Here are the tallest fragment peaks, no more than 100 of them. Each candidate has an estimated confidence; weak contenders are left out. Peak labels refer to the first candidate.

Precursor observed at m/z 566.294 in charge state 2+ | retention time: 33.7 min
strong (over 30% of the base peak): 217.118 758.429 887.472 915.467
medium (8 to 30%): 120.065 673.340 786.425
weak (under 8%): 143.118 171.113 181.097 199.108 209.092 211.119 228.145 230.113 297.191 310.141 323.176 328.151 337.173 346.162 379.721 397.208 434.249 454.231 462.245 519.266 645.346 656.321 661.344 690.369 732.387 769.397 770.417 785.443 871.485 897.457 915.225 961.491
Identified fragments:
ion	m/z
y1	120.065
int GI-CO	143.118
int GI	171.113
y2-H2O	199.108
b2-NH3	211.119
y2	217.118
b2	228.145
y3-H2O	328.151
b7++	337.173
y3	346.162
int PGIE	397.208
a4	434.249
b4	462.245
b5	519.266
a7	645.346
b7	673.340
a8	758.429
b8-NH3	769.397
b8	786.425
a9	887.472
b9-H2O	897.457
b9	915.467
Likeliest peptide: ARAYGPGIEPT
ID confidence: confident
Mods: none | Formula: C50H78N14O16 | Calculated mass: 1130.5720 Da | Cleavages seen: 7 of 10 | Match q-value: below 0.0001 | Taxon: Homo sapiens | Residues whose order the peaks leave open: A1-R2, A3-Y4, P6-G7

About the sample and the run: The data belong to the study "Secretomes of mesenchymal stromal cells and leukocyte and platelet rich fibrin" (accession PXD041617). Organism(s): Homo sapiens. The sample: material: L-PRF conditioned medium; extract: conditioned medium, 3 kDa ultrafiltration. Cleaved with trypsin. Fragment spectra were generated by HCD and measured on LTQ Orbitrap Elite.